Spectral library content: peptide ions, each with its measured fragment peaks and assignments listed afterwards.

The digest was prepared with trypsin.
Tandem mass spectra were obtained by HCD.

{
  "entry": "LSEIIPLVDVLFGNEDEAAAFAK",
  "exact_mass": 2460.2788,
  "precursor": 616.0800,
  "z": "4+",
  "masses": [183.113, 187.107, 201.123, 211.145, 215.103, 217.082, 218.151, 272.171, 312.156, 328.188, 330.166, 365.218, 415.255, 425.240, 436.256, 443.251, 507.291, 538.326, 540.303, 556.335, 578.326, 637.394, 653.389, 661.747, 707.375, 708.368, 730.653, 762.376, 774.552, 822.401, 986.473, 1059.492, 1088.835, 1122.512, 1123.520, 1252.548, 1270.606, 1418.197, 1619.501, 2464.090],
  "heights": [18, 24, 17, 20, 31, 24, 17, 61, 32, 21, 34, 29, 19, 100, 32, 58, 48, 19, 26, 45, 45, 22, 18, 17, 20, 19, 16, 20, 18, 31, 20, 17, 18, 17, 18, 16, 20, 17, 19, 20],
  "assignment": ["y3^2", "internal-VD-CO", "b2", "internal-IP", "internal-VD", "internal-SE", "y2", "", "b3-H2O", "internal-LVD", "b3", "y3", "a4", "b4-H2O", "y4", "b4", "y5", "b5-H2O", "", "b5", "y6", "internal-PLVDVL", "b6", "", "y7", "", "", "", "", "y8", "", "", "", "y11", "y11 13C", "y12-NH3", "", "", "", ""]
}
ID confidence: near certain, 99%

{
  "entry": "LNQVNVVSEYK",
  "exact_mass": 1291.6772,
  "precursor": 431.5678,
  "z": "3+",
  "masses": [101.072, 110.072, 120.081, 129.103, 130.087, 136.076, 141.102, 147.113, 169.097, 175.119, 183.113, 189.087, 205.624, 211.108, 213.087, 214.119, 214.137, 217.082, 228.135, 235.144, 243.109, 252.110, 260.197, 292.166, 310.177, 342.178, 356.193, 365.194, 421.210, 455.262, 464.262, 472.278, 526.252, 535.304, 569.305, 598.381, 620.352, 625.320, 626.332, 644.362],
  "heights": [28, 40, 46, 72, 38, 100, 13, 81, 14, 16, 17, 15, 14, 12, 38, 12, 12, 29, 26, 12, 22, 11, 53, 12, 89, 15, 42, 28, 13, 16, 16, 39, 89, 32, 18, 14, 12, 33, 16, 12],
  "assignment": ["imm. Q", "", "", "y1-H2O", "y1-NH3", "imm. Y", "", "y1", "", "", "", "internal-SE-CO", "", "b2-NH3", "", "internal-VN", "", "internal-SE", "b2", "", "internal-NQ", "", "", "y2-H2O", "y2", "internal-NQV", "b3", "", "y3-H2O", "b4", "", "", "y4", "", "b5", "", "", "y5", "", ""]
}
ID confidence: near certain, 99%